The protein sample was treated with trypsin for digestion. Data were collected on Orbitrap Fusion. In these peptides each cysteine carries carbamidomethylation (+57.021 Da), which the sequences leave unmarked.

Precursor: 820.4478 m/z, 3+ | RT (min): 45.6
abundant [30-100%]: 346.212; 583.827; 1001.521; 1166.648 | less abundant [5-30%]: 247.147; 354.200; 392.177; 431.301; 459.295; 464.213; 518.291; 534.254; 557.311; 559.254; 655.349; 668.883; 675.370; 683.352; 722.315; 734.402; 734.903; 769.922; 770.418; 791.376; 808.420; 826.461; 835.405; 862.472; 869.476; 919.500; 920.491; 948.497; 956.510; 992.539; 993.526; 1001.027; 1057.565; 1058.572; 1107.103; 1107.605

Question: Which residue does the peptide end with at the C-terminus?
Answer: That is arginine (R).

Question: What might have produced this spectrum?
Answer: VFVIYDAIAMGIPLSTIHEITR - almost certain, 99%

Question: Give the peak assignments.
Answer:
247.15  b2
346.21  b3
392.18  int IYD
431.30  a4
459.30  b4
518.29  y4
583.83  y10++
655.35  y5
668.88  y12++
734.40  y13++
734.90  y13++ 13C
769.92  y14++
770.42  y14++ 13C
808.42  b7
826.46  y15++
869.48  y7
919.50  y17++
956.51  y8
992.54  b9
1001.03  y18++
1001.52  y18++ 13C
1057.57  y19++
1107.10  y20++
1107.61  y20++ 13C
1166.65  y10

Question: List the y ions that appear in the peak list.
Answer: y4, y5, y7, y8, y10, y12, y13, y14, y15, y17, y18, y19 and y20.